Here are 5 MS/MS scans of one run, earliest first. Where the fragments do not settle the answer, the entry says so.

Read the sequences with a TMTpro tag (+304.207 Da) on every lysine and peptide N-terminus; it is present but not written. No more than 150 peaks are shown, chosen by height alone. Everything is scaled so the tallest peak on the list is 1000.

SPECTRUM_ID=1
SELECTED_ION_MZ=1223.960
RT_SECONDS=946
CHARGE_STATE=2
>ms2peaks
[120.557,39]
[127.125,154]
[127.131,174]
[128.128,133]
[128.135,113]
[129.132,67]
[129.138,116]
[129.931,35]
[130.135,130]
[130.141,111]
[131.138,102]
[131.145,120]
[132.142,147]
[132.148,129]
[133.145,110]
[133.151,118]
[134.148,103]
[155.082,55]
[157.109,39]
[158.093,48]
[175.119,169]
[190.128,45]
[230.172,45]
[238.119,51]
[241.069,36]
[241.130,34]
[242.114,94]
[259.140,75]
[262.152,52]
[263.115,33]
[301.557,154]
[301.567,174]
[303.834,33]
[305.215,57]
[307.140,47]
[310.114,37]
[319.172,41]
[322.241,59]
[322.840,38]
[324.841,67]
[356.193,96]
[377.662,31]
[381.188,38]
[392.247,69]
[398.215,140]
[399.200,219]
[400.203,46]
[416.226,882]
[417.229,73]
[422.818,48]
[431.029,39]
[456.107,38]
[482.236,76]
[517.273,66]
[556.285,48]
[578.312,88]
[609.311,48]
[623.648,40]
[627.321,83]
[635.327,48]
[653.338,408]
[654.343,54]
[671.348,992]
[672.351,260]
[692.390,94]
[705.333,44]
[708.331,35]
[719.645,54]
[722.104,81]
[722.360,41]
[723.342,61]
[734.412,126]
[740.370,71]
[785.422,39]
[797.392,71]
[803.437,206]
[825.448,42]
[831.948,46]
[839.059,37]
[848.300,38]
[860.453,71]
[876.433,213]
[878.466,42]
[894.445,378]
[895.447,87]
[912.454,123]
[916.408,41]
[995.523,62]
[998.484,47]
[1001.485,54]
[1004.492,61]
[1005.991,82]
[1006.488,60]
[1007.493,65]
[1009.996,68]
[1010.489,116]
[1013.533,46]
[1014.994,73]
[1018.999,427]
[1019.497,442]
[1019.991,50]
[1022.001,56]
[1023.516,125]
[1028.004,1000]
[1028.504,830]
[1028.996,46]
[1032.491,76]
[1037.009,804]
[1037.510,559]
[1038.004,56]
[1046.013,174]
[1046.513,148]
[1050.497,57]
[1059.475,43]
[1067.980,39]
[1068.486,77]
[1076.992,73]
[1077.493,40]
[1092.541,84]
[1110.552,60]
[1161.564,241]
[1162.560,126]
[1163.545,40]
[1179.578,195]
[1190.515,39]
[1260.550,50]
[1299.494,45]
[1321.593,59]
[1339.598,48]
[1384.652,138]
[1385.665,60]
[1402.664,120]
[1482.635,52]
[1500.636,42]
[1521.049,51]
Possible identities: {"SGERS(ph)GYS(ph)S(ph)PGS(ph)PGTPGSR": 0.65, "SGERSGY(ph)S(ph)S(ph)PGS(ph)PGTPGSR": 0.10, "SGERS(ph)GY(ph)SS(ph)PGS(ph)PGTPGSR": 0.05, "SGERS(ph)GYS(ph)S(ph)PGSPGT(ph)PGSR": 0.05}
The doubt is over which residue is modified.
Protein's organism: Mus musculus
Matched peaks (top candidate): 127.125 = tag reporter; 127.131 = tag reporter; 128.128 = tag reporter; 128.135 = tag reporter; 129.132 = tag reporter; 129.138 = tag reporter; 130.135 = tag reporter; 130.141 = tag reporter; 131.138 = tag reporter; 131.145 = tag reporter; 132.142 = tag reporter; 132.148 = tag reporter; 133.145 = tag reporter; 133.151 = tag reporter; 134.148 = tag reporter; 157.109 = y1-H2O; 158.093 = y1-NH3; 175.119 = y1; 242.114 = internal PGS; 262.152 = y2; 305.215 = intact tag; 319.172 = y3; 392.247 = b1; 398.215 = y4-H2O; 399.200 = y4-NH3; 400.203 = y4-NH3 13C; 416.226 = y4; 417.229 = y4 13C; 517.273 = y5; 556.285 = y6-H2O; 578.312 = b3; 653.338 = y7-H2O; 654.343 = y7-H2O 13C; 671.348 = y7; 672.351 = y7 13C; 734.412 = b4; 740.370 = y8-H3PO4; 797.392 = y9-H3PO4; 803.437 = b5-H3PO4; 860.453 = b6-H3PO4; 894.445 = y10-H3PO4; 895.447 = y10-H3PO4 13C; 1023.516 = b7-H3PO4; 1190.515 = b8-H3PO4

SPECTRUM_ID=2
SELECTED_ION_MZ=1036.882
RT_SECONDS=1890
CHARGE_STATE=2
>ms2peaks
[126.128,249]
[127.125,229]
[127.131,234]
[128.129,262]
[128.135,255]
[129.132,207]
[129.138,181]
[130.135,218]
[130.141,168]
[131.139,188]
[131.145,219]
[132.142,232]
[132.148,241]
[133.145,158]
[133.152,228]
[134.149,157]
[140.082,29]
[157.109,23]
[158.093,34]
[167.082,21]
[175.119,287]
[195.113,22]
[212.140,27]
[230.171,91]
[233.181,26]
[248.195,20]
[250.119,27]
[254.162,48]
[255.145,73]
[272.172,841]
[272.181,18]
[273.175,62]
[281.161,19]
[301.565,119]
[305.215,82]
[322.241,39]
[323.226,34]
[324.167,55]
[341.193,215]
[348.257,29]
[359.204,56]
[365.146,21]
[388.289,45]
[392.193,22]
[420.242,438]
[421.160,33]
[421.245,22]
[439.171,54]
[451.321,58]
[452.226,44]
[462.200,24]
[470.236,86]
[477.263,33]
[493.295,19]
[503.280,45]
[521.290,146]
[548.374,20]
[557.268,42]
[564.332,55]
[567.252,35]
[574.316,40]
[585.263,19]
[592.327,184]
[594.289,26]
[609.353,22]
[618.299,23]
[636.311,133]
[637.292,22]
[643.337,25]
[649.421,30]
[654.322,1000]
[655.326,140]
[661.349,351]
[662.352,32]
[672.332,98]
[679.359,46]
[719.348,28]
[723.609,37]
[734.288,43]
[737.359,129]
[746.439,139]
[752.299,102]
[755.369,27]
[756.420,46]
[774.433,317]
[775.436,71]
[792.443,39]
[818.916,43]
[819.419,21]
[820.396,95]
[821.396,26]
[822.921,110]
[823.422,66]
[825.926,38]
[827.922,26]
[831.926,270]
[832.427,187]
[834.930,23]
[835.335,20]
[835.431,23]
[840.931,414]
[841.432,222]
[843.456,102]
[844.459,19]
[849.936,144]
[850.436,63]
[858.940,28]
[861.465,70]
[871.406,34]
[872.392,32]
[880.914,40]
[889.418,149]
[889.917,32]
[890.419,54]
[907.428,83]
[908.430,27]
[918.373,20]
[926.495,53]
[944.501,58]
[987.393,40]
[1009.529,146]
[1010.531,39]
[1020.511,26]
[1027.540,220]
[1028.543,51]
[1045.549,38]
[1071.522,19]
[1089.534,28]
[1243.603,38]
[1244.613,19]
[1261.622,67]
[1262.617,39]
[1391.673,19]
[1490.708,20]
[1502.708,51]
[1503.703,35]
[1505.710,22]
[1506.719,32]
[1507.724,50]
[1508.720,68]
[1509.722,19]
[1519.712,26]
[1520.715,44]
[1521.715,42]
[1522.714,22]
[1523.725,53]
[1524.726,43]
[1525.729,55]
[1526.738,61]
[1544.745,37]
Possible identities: {"DTASLS(ph)T(ph)T(ph)PSES(ph)PR": 0.95}
Protein's organism: Mus musculus; Order not fixed by the main ion series: S6-T8, P9-E11
Matched peaks: 126.128 = tag reporter; 127.125 = tag reporter; 127.131 = tag reporter; 128.129 = tag reporter; 128.135 = tag reporter; 129.132 = tag reporter; 129.138 = tag reporter; 130.135 = tag reporter; 130.141 = tag reporter; 131.139 = tag reporter; 131.145 = tag reporter; 132.142 = tag reporter; 132.148 = tag reporter; 133.145 = tag reporter; 133.152 = tag reporter; 134.149 = tag reporter; 157.109 = y1-H2O; 158.093 = y1-NH3; 175.119 = y1; 254.162 = y2-H2O; 255.145 = y2-NH3; 272.172 = y2; 273.175 = y2 13C; 305.215 = intact tag; 341.193 = y3-H3PO4; 420.242 = b1; 421.160 = y3-H2O; 421.245 = b1 13C; 439.171 = y3; 470.236 = y4-H3PO4; 493.295 = a2; 503.280 = b2-H2O; 521.290 = b2; 557.268 = y5-H3PO4; 564.332 = a3; 574.316 = b3-H2O; 592.327 = b3; 654.322 = y6-H3PO4; 655.326 = y6-H3PO4 13C; 661.349 = b4-H2O; 662.352 = b4-H2O 13C; 679.359 = b4; 734.288 = y6-H2O; 752.299 = y6; 774.433 = b5-H2O; 775.436 = b5-H2O 13C; 792.443 = b5; 835.335 = y7-H3PO4; 861.465 = b6-H3PO4

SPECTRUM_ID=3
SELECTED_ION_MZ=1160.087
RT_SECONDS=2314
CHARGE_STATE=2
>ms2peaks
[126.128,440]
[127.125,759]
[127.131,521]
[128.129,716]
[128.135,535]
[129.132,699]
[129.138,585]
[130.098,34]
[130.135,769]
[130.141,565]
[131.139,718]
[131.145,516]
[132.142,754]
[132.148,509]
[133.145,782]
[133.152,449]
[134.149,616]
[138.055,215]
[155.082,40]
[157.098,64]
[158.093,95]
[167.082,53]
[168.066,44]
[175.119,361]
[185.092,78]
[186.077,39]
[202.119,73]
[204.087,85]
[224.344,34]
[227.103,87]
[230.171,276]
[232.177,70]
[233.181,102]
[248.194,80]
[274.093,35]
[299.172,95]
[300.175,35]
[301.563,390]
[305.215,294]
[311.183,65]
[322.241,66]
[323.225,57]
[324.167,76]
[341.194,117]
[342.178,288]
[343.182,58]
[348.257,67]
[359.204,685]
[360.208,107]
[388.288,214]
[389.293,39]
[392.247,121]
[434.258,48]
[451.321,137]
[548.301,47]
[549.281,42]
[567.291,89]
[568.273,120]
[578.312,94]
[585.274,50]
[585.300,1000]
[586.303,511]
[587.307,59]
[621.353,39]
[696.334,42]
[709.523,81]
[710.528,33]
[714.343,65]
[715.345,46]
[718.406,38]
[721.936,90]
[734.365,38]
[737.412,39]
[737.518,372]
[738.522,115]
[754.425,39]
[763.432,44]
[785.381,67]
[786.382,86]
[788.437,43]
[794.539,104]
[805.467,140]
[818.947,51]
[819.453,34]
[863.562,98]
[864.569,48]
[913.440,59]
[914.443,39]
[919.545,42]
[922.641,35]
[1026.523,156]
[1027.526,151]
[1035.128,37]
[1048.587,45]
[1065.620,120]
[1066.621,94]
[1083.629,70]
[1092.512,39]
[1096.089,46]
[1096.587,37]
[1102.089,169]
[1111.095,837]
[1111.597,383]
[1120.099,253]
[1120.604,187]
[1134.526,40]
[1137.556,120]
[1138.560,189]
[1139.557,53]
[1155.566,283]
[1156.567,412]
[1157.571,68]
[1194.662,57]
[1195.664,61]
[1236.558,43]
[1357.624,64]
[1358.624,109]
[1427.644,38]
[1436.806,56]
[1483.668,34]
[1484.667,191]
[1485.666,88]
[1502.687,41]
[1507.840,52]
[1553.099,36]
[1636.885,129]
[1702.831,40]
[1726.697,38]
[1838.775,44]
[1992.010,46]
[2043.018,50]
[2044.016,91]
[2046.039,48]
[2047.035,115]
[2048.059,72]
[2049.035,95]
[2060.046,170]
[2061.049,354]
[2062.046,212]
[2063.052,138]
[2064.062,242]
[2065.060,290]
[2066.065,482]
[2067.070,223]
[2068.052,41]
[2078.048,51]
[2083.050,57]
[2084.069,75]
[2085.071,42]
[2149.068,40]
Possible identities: {"KGS(ph)SDELQAEPEPSR at M+1": 0.98}
Protein's organism: Mus musculus; Order not fixed by the main ion series: S4-D5, P11-E12, P13-S14
Matched peaks: 126.128 = tag reporter; 127.125 = tag reporter; 127.131 = tag reporter; 128.129 = tag reporter; 128.135 = tag reporter; 129.132 = tag reporter; 129.138 = tag reporter; 130.135 = tag reporter; 130.141 = tag reporter; 131.139 = tag reporter; 131.145 = tag reporter; 132.142 = tag reporter; 132.148 = tag reporter; 133.145 = tag reporter; 133.152 = tag reporter; 134.149 = tag reporter; 158.093 = y1-NH3; 175.119 = y1; 305.215 = intact tag; 341.194 = y3-H2O; 342.178 = y3-NH3; 343.182 = y3-NH3 13C; 359.204 = y3; 360.208 = y3 13C; 567.291 = y5-H2O; 568.273 = y5-NH3; 585.300 = y5; 586.303 = y5 13C; 587.307 = y5 13C2; 696.334 = y6-H2O; 709.523 = a1; 710.528 = a1 13C; 714.343 = y6; 715.345 = y6 13C; 718.406 = b8-H3PO4++; 737.518 = b1; 738.522 = b1 13C; 785.381 = y7; 786.382 = y7 13C; 794.539 = b2; 863.562 = b3-H3PO4; 864.569 = b3-H3PO4 13C; 913.440 = y8; 914.443 = y8 13C; 1026.523 = y9; 1027.526 = y9 13C; 1065.620 = b5-H3PO4; 1066.621 = b5-H3PO4 13C; 1137.556 = y10-H2O; 1138.560 = y10-H2O 13C; 1139.557 = y10-H2O 13C2; 1155.566 = y10; 1156.567 = y10 13C; 1157.571 = y10 13C2; 1194.662 = b6-H3PO4; 1195.664 = b6-H3PO4 13C; 1357.624 = y12; 1358.624 = y12 13C; 1483.668 = y14-H3PO4; 1484.667 = y14-H3PO4 13C; 1485.666 = y14-H3PO4 13C2

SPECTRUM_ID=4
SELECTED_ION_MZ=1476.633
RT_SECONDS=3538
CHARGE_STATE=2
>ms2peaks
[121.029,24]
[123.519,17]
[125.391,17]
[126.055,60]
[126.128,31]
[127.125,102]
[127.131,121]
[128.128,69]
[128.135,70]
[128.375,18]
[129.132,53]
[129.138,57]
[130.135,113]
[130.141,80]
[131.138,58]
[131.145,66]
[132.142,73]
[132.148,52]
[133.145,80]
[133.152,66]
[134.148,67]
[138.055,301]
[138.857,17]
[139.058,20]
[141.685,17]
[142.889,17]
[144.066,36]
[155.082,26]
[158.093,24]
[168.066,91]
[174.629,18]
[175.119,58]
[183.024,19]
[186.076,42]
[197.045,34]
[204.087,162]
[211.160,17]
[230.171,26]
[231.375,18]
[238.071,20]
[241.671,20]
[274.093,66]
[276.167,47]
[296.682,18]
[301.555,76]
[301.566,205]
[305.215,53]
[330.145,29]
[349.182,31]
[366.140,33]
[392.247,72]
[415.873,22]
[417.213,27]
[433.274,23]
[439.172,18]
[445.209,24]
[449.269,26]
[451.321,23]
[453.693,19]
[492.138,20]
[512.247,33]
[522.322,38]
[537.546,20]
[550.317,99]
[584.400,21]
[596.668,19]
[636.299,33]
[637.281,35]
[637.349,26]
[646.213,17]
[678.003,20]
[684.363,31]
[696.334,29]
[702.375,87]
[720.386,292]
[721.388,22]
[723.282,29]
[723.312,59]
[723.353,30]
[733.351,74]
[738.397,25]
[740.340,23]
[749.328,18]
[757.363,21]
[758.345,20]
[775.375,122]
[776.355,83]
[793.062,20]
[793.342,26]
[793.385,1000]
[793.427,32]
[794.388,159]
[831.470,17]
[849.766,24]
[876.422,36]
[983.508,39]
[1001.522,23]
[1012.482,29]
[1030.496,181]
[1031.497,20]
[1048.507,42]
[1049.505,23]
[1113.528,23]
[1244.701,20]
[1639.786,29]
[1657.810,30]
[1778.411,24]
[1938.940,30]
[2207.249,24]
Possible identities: {"SGTSTPT(ph)T(ph)PGSTAIT(ph)PGTPPSYSSR": 0.35, "SGTSTPT(ph)T(ph)PGSTAITPGT(ph)PPSYSSR": 0.30, "SGTSTPTT(ph)PGS(ph)TAIT(ph)PGTPPSYSSR": 0.05, "SGTSTPT(ph)T(ph)PGS(ph)TAITPGTPPSYSSR": 0.05}
The doubt is over which residue is modified.
Matched peaks (top candidate): 126.128 = tag reporter; 127.125 = tag reporter; 127.131 = tag reporter; 128.128 = tag reporter; 128.135 = tag reporter; 129.132 = tag reporter; 129.138 = tag reporter; 130.135 = tag reporter; 130.141 = tag reporter; 131.138 = tag reporter; 131.145 = tag reporter; 132.142 = tag reporter; 132.148 = tag reporter; 133.145 = tag reporter; 133.152 = tag reporter; 134.148 = tag reporter; 155.082 = internal PG; 158.093 = y1-NH3; 175.119 = y1; 305.215 = intact tag; 349.182 = y3; 366.140 = internal AIT(ph); 392.247 = b1; 445.209 = internal PPSY; 449.269 = b2; 512.247 = y4; 522.322 = a3; 550.317 = b3; 637.349 = b4; 696.334 = y6; 720.386 = b5-H2O; 721.388 = b5-H2O 13C; 738.397 = b5; 775.375 = y7-H2O; 776.355 = y7-NH3; 793.385 = y7; 794.388 = y7 13C; 876.422 = y8-H2O; 1030.496 = y10-H2O; 1031.497 = y10-H2O 13C; 1048.507 = y10; 1049.505 = y10 13C; 1657.810 = y17-H3PO4

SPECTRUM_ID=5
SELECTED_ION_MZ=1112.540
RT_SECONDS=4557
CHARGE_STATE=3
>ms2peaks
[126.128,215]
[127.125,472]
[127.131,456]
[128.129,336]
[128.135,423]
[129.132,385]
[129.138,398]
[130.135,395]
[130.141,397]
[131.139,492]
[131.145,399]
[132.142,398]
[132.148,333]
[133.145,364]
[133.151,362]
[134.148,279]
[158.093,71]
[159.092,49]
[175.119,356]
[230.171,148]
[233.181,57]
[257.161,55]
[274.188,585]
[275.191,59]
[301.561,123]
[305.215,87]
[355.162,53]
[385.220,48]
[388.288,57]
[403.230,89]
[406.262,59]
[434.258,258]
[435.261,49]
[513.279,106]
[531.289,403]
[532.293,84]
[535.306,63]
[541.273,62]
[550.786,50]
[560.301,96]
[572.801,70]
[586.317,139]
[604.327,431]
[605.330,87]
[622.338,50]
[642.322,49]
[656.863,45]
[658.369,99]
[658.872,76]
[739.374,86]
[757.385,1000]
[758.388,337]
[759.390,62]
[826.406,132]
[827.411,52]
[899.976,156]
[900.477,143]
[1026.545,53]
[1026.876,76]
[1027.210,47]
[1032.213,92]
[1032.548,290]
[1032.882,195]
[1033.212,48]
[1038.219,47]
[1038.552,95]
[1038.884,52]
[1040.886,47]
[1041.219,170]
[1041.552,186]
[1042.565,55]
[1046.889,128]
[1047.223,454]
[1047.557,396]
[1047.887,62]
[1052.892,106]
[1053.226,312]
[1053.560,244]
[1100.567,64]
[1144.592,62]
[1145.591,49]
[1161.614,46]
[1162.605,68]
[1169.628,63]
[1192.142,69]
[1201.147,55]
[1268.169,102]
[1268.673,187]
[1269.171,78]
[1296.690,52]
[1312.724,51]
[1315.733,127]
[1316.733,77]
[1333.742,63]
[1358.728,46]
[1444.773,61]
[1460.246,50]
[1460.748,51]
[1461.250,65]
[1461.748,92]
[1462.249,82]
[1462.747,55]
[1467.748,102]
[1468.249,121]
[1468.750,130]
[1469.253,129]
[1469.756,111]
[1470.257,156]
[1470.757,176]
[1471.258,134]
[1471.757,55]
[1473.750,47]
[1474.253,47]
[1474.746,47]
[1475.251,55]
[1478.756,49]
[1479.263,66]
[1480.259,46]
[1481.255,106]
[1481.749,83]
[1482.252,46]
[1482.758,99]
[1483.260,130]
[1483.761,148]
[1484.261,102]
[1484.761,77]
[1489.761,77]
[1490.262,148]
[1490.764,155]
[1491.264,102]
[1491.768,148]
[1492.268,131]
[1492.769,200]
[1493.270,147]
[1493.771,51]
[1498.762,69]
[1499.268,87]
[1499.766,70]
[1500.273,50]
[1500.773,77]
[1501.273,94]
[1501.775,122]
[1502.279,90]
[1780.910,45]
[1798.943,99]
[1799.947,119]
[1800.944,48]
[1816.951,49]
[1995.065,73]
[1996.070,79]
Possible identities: {"ETS(ph)PTRGEPVPAWEGKS(ph)PEQEVR at M+1": 0.75, "ETSPT(ph)RGEPVPAWEGKS(ph)PEQEVR at M+1": 0.20}
The doubt is over which residue is modified.
Protein's organism: Mus musculus
Matched peaks (top candidate): 126.128 = tag reporter; 127.125 = tag reporter; 127.131 = tag reporter; 128.129 = tag reporter; 128.135 = tag reporter; 129.132 = tag reporter; 129.138 = tag reporter; 130.135 = tag reporter; 130.141 = tag reporter; 131.139 = tag reporter; 131.145 = tag reporter; 132.142 = tag reporter; 132.148 = tag reporter; 133.145 = tag reporter; 133.151 = tag reporter; 134.148 = tag reporter; 158.093 = y1-NH3; 159.092 = imm W; 175.119 = y1; 257.161 = y2-NH3; 274.188 = y2; 275.191 = y2 13C; 305.215 = intact tag; 355.162 = internal PEQ; 385.220 = y3-H2O; 403.230 = y3; 406.262 = a1; 434.258 = b1; 435.261 = b1 13C; 513.279 = y4-H2O; 531.289 = y4; 532.293 = y4 13C; 535.306 = b2; 541.273 = internal PTRGE; 572.801 = b8-H3PO4++; 604.327 = b3-H3PO4; 605.330 = b3-H3PO4 13C; 642.322 = y5-H2O; 658.369 = y9-H3PO4++; 658.872 = y9-H3PO4++ 13C; 739.374 = y6-H2O; 757.385 = y6; 758.388 = y6 13C; 759.390 = y6 13C2; 826.406 = y7-H3PO4; 827.411 = y7-H3PO4 13C; 899.976 = y13-H3PO4++; 900.477 = y13-H3PO4++ 13C; 1144.592 = b8-H3PO4; 1145.591 = b8-H3PO4 13C; 1268.169 = y20-H3PO4++; 1268.673 = y20-H3PO4++ 13C; 1269.171 = y20-H3PO4++ 13C2; 1315.733 = y9-H3PO4; 1316.733 = y9-H3PO4 13C; 1444.773 = y10-H3PO4; 1798.943 = y13-H3PO4; 1799.947 = y13-H3PO4 13C; 1800.944 = y13-H3PO4 13C2; 1995.065 = y15-H3PO4; 1996.070 = y15-H3PO4 13C

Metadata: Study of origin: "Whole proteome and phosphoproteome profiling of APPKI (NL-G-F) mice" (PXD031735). Taxonomy: Mus musculus. Recorded for this sample: material: brain. The proteins had been digested by trypsin. The instrument was Q Exactive HF, and the fragmentation method was HCD.